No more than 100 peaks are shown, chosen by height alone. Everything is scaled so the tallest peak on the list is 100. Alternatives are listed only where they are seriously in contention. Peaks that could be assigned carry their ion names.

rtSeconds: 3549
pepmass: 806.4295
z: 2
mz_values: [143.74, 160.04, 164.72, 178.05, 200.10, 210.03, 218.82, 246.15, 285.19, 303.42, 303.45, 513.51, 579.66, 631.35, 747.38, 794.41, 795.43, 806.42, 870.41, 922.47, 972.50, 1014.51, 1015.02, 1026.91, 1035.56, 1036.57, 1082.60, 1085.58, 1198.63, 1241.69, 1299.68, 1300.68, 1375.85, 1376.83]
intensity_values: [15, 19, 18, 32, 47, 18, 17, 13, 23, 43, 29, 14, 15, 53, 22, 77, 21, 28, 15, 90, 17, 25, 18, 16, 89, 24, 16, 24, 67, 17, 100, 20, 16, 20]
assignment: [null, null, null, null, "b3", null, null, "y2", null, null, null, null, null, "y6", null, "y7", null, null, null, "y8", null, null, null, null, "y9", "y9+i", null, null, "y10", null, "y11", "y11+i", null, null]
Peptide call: AAGLTYIQYSNIAAR (very strong)
Modifications: none
Calculated mass: 1610.8417 Da
Precursor error: +1.7 ppm
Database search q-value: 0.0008
Organism: Drosophila virilis

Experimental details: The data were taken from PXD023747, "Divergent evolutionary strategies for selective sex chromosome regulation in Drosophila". Taxonomy: Drosophila virilis. The sample: treatment: FLAG pull-down of MSL2vir-FLAG; extract: anti-FLAG affinity purification, on-bead tryptic digest. Proteins were subjected to digestion with trypsin. Measured on Q Exactive HF (HCD).